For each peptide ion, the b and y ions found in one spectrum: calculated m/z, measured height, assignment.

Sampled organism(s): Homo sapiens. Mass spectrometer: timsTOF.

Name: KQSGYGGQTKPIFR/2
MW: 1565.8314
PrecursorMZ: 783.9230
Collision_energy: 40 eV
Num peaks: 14
322.187 93 y2
401.214 84 b4
532.324 88 y4
564.278 100 b5
621.299 18 b6
678.321 31 b7
761.467 85 y6
806.379 87 b8
907.427 57 b9
946.547 38 y8
1003.568 82 y9
1035.522 56 b10
1223.653 69 y11
1310.685 63 y12

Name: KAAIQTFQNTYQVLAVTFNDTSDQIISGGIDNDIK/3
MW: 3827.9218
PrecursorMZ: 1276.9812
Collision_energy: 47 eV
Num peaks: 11
831.421 46 y8
888.494 47 b8
888.986 74 b16 2+
918.453 74 y9
1031.537 44 y10
1070.065 17 b19 2+
1144.621 40 y11
1168.584 73 y22 2+
1343.161 19 b24 2+
1399.703 100 b25 2+
1493.775 51 b13

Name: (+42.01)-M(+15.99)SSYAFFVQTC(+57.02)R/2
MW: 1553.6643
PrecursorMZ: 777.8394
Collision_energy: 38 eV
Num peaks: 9
335.150 14 y2
436.197 37 y3
564.256 50 y4
663.324 69 y5
810.393 100 y6
957.461 64 y7
1028.498 28 y8
1191.562 10 y9
1278.594 2 y10

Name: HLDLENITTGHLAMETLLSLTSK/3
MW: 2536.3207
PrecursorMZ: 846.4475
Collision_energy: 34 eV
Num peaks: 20
418.219 54 b7 2+
448.277 32 y4
479.261 36 b4
535.309 44 y5
608.304 46 b5
616.307 27 b11 2+
648.393 28 y6
672.849 100 b12 2+
722.347 46 b6
761.477 23 y7
851.956 38 y16 2+
862.524 19 y8
888.933 41 b16 2+
908.498 33 y17 2+
965.519 40 y18 2+
1030.041 42 y19 2+
1144.096 44 y21 2+
1193.645 23 y11
1231.607 27 b11
1306.729 18 y12

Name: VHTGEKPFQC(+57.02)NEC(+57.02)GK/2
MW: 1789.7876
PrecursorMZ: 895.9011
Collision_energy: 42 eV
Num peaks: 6
237.135 87 b2
652.341 71 b6
895.340 100 y7
896.462 27 b8
1139.461 81 y9
1267.556 55 y10

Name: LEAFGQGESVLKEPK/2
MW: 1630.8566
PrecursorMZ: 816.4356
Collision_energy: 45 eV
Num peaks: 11
243.134 86 b2
314.171 99 b3
518.261 100 b5
614.387 96 y5
646.320 75 b6
800.488 90 y7
832.384 99 b8
986.552 96 y9
1171.632 64 y11
1388.706 29 b13
1389.737 57 y13

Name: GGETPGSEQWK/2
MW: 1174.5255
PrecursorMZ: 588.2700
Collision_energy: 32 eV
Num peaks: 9
244.093 17 b3
333.192 31 y2
345.140 39 b4
499.215 14 b6
677.325 25 y5
715.289 14 b8
734.347 37 y6
831.400 100 y7
932.447 23 y8